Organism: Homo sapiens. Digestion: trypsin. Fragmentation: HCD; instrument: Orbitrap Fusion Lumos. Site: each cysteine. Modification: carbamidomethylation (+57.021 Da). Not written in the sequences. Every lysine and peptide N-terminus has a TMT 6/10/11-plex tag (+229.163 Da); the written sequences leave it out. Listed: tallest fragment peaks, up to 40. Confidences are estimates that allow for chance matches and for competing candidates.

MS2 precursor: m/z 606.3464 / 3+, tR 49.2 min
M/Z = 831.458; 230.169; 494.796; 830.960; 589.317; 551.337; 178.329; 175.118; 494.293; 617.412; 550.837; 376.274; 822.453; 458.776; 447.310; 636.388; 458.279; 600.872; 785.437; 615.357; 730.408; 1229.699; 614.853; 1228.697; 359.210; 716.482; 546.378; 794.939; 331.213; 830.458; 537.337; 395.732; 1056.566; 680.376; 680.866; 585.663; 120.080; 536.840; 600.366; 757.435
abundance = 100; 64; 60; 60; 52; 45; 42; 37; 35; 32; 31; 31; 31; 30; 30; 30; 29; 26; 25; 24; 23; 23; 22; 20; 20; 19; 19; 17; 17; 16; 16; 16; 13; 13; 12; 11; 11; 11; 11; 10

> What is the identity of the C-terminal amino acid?
Arginine (R).

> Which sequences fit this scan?
EVMPVLEEKER
ID confidence: very strong

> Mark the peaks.
intact tag = 230.169, b3 = 589.317, y1 = 175.118, b2 = 458.279, b5 = 785.437, y8^2+ iso1 = 615.357, y8 iso1 = 1229.699, y8^2+ = 614.853, y8 = 1228.697, b1 = 359.210, y3^2+ = 331.213, y4^2+ = 395.732, y9^2+ = 680.376, b9^2+ = 757.435

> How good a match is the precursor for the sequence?
By calculation the m/z is 606.3463, which means an error of +0.2 ppm.

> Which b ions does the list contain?
b1, b2, b3, b5 and b9.

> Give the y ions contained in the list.
y1, y3, y4, y8 and y9.